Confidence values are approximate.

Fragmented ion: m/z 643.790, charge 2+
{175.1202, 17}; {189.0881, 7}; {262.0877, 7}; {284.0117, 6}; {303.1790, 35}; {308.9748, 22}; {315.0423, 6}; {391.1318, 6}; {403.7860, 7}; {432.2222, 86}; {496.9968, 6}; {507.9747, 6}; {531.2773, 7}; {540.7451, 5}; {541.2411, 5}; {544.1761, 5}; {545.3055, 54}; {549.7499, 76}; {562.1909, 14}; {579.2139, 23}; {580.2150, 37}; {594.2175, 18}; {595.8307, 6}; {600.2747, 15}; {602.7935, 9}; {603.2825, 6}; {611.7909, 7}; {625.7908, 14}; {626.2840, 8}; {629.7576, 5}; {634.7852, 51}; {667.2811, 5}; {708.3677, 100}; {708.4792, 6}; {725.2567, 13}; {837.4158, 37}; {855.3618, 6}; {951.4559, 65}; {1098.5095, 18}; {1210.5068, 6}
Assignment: STM(+15.99)NEYIEQR - firm
Mods: oxidation on M3; Intensity explained: 76%; Bond coverage: 9 of 9; Residues whose order the peaks leave open: none
Peak identities:
175.12,y1
189.09,b2
262.09,int. M(+15.99)N
303.18,y2
391.13,int. M(+15.99)NE
432.22,y3
540.75,y8-H2O 2+
541.24,y8-NH3 2+
545.31,y4
549.75,y8 2+
562.19,b5-NH3
579.21,b5
600.27,y9 2+
611.79,precursor-CH4SO 2+
634.79,precursor-H2O 2+
708.37,y5
725.26,b6-NH3
837.42,y6
855.36,b7
951.46,y7

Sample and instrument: Sample origin: Homo sapiens. Peptides were fragmented with HCD.